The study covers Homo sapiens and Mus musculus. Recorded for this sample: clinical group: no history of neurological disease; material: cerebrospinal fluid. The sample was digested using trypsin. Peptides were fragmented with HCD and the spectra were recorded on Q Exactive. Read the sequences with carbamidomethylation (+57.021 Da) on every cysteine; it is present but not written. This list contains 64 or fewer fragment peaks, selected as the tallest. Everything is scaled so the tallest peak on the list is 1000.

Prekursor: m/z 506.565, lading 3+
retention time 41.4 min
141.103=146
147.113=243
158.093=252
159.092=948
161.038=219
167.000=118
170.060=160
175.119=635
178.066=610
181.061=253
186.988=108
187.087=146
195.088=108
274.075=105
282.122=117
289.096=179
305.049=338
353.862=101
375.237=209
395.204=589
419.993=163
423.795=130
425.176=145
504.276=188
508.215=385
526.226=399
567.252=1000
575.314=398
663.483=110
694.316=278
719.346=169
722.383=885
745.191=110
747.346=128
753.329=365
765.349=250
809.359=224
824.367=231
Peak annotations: {"175.119": "y1 +R", "395.204": "y3 +GY", "567.252": "y5 +GD", "753.329": "y6 +W", "824.367": "y7 +A", "195.088": "b2 +HG", "425.176": "b4 +TE", "526.226": "b5 +T", "694.316": "b7 +PA", "765.349": "b8 +A", "158.093": "y1-NH3", "508.215": "b5-H2O", "747.346": "b8-H2O", "159.092": "immonium W"}
Sequences that fit:
- HGTETPAAWGDGYR: secure
Chemical formula: C66H92N20O22 | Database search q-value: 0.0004 | Protein match: Neuron-specific vesicular protein calcyon (CALY, Q9NYX4) | Protein's organism: Homo sapiens | Precursor neutral mass: 1516.673 Da | Residues whose order the peaks leave open: H1-G2, T3-E4, P6-A7, G10-D11, G12-Y13